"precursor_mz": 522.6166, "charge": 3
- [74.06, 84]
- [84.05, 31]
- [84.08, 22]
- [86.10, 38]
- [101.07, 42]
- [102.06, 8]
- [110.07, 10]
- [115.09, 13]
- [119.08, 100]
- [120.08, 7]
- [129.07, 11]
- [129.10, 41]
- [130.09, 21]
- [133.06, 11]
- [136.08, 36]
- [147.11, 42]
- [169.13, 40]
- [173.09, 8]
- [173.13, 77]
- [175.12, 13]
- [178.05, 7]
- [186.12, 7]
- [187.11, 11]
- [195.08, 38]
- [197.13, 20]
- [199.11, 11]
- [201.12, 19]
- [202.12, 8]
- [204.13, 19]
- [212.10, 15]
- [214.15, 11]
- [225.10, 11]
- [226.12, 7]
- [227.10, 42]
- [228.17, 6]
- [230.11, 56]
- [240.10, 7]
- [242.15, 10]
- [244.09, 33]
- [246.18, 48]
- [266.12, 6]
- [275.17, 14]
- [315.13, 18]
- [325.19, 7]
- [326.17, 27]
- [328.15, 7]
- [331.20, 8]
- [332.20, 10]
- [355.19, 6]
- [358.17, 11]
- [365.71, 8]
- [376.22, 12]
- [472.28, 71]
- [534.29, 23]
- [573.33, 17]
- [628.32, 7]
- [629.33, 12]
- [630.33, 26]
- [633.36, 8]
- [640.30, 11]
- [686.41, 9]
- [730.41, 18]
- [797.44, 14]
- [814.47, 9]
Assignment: TVQSHSPVPVSATAGK
How sure: very high
Also possible: none
Elemental formula: C67H112N20O23
Calculated monoisotopic mass: 1564.8209 Da
Precursor mass error: +4.5 ppm
Matched intensity: 37%
Measured neutral mass: 1564.828 Da
Order taken from the database: T1-V2, Q3-S6, P7-V8, S11-A12
Marked peaks:
- [74.06, 84] y1^2
- [84.05, 31] Q-17 immonium
- [84.08, 22] K-17 immonium
- [86.10, 38] ?
- [101.07, 42] Q immonium
- [102.06, 8] ?
- [110.07, 10] H immonium
- [115.09, 13] ?
- [119.08, 100] ?
- [120.08, 7] ?
- [129.07, 11] ?
- [129.10, 41] y1-18
- [130.09, 21] y1-17
- [133.06, 11] ?
- [136.08, 36] ?
- [147.11, 42] y1
- [169.13, 40] ?
- [173.09, 8] ?
- [173.13, 77] a2
- [175.12, 13] ?
- [178.05, 7] ?
- [186.12, 7] y2-18
- [187.11, 11] y2-17
- [195.08, 38] ?
- [197.13, 20] ?
- [199.11, 11] ?
- [201.12, 19] b2
- [202.12, 8] ?
- [204.13, 19] y2
- [212.10, 15] ?
- [214.15, 11] ?
- [225.10, 11] ?
- [226.12, 7] ?
- [227.10, 42] ?
- [228.17, 6] ?
- [230.11, 56] ?
- [240.10, 7] ?
- [242.15, 10] ?
- [244.09, 33] ?
- [246.18, 48] ?
- [266.12, 6] ?
- [275.17, 14] y3
- [315.13, 18] ?
- [325.19, 7] ?
- [326.17, 27] ?
- [328.15, 7] ?
- [331.20, 8] ?
- [332.20, 10] ?
- [355.19, 6] ?
- [358.17, 11] ?
- [365.71, 8] y8^2
- [376.22, 12] y4
- [472.28, 71] ?
- [534.29, 23] y6
- [573.33, 17] ?
- [628.32, 7] ?
- [629.33, 12] ?
- [630.33, 26] ?
- [633.36, 8] y7
- [640.30, 11] b6
- [686.41, 9] ?
- [730.41, 18] y8
- [797.44, 14] ?
- [814.47, 9] ?
Likely also present: TQQLTPEVK (2+, m/z 522.29): b2 230.11, y2 246.18, b3 358.17, y4 472.28, y5 573.33, y6 686.41, y7 814.47

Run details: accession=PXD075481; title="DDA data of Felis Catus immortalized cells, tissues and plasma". The sample was obtained from Felis catus. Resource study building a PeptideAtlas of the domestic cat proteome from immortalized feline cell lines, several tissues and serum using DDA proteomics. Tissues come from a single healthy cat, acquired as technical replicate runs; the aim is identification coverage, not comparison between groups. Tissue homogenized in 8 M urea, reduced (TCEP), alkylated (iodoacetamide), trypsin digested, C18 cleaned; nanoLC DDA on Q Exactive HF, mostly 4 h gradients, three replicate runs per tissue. The sample: material: brain tissue; health: healthy. Enzyme used for proteolysis: trypsin. Tandem mass spectra were obtained on Q Exactive HF by means of HCD fragmentation.